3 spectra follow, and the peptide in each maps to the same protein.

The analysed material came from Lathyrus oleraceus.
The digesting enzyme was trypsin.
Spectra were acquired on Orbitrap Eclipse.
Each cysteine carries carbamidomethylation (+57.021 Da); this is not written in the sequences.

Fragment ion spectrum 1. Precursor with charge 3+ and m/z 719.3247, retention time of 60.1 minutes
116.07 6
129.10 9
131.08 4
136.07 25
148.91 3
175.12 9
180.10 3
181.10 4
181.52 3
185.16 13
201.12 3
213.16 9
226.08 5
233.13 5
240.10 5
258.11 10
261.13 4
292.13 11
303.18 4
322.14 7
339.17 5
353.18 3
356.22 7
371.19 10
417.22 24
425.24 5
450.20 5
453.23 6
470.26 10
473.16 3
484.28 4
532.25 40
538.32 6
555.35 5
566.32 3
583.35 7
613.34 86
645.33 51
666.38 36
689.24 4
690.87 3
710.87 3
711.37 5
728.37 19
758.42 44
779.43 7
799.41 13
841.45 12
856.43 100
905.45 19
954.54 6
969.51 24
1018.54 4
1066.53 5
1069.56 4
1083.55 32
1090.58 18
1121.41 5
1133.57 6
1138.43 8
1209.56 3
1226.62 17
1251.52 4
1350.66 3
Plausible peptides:
  SAYQSENNEDLM[Oxidation]IIDNGAR, probability 99%
Interpreted peaks: 175.12 -> y_1; 303.18 -> y_3; 417.22 -> y_4; 532.25 -> y_5; 645.33 -> y_6; 758.42 -> y_7; 905.45 -> y_8; 453.23 -> y_8++; 1018.54 -> y_9; 1133.57 -> y_10; 322.14 -> b_3; 450.20 -> b_4; 1138.43 -> b_10; 1251.52 -> b_11; 841.45 -> y_8-CH4SO; 954.54 -> y_9-CH4SO; 1069.56 -> y_10-CH4SO; 1121.41 -> b_10-NH3; 131.08 -> a_2; 473.16 -> internal-NNED; 136.07 -> Imm-Y

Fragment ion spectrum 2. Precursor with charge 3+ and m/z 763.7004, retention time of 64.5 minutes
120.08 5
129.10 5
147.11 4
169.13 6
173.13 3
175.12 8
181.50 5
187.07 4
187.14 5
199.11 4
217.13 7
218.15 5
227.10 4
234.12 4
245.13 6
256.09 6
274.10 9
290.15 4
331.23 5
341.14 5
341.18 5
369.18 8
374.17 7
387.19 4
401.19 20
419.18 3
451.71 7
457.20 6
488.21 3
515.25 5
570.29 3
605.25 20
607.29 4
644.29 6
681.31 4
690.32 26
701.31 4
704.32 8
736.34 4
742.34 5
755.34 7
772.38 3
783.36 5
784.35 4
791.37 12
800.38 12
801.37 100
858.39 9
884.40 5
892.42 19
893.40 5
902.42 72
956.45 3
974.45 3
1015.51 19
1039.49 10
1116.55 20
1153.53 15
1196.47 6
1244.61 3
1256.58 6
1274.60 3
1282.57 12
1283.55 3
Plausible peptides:
  ADSLQEGVSSAQTITPVGEEDR, probability 99%
Interpreted peaks: 175.12 -> y_1; 290.15 -> y_2; 419.18 -> y_3; 605.25 -> y_5; 704.32 -> y_6; 801.37 -> y_7; 401.19 -> y_7++; 902.42 -> y_8; 451.71 -> y_8++; 1015.51 -> y_9; 1116.55 -> y_10; 1244.61 -> y_11; 187.07 -> b_2; 274.10 -> b_3; 387.19 -> b_4; 515.25 -> b_5; 644.29 -> b_6; 701.31 -> b_7; 800.38 -> b_8; 974.45 -> b_10; 1274.60 -> b_13; 784.35 -> y_7-NH3; 884.40 -> y_8-H2O; 256.09 -> b_3-H2O; 369.18 -> b_4-H2O; 783.36 -> b_8-NH3; 956.45 -> b_10-H2O; 1256.58 -> b_13-H2O; 772.38 -> a_8; 199.11 -> internal-TP; 374.17 -> internal-SSAQ

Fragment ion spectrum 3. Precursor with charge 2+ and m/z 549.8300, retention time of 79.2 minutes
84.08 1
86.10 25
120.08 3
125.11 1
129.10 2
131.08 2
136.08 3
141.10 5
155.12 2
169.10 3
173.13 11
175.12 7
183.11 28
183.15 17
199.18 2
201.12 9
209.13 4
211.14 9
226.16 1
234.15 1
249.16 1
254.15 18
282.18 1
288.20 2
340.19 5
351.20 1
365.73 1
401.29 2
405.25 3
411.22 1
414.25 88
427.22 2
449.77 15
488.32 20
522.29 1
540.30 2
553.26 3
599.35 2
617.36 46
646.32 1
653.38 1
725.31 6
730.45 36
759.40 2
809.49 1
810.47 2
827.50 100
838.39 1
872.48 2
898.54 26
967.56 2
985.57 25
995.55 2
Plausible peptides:
  LSAPLESLIR, probability 99%
Interpreted peaks: 175.12 -> y_1; 288.20 -> y_2; 401.29 -> y_3; 488.32 -> y_4; 617.36 -> y_5; 730.45 -> y_6; 365.73 -> y_6++; 827.50 -> y_7; 414.25 -> y_7++; 898.54 -> y_8; 449.77 -> y_8++; 985.57 -> y_9; 201.12 -> b_2; 599.35 -> y_5-H2O; 809.49 -> y_7-H2O; 810.47 -> y_7-NH3; 405.25 -> y_7-H2O++; 967.56 -> y_9-H2O; 183.11 -> b_2-H2O; 254.15 -> b_3-H2O; 351.20 -> b_4-H2O; 173.13 -> a_2; 141.10 -> internal-AP-CO; 169.10 -> internal-AP; 183.15 -> internal-PL-CO; 211.14 -> internal-PL; 282.18 -> internal-APL; 340.19 -> internal-PLE; 411.22 -> internal-APLE; 427.22 -> internal-PLES; 540.30 -> internal-PLESL; 653.38 -> internal-PLESLI; 86.10 -> Imm-L/I

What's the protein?
LETM1-like protein (KIW84_062264, A0A9D4W7Y5, Pisum sativum).

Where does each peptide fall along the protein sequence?
LSAPLESLIR (209-218), ADSLQEGVSSAQTITPVGEEDR (631-652), SAYQSENNEDLMIIDNGAR (741-759).

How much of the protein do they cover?
The peptides cover 51 of the 905 residues, i.e. 6%.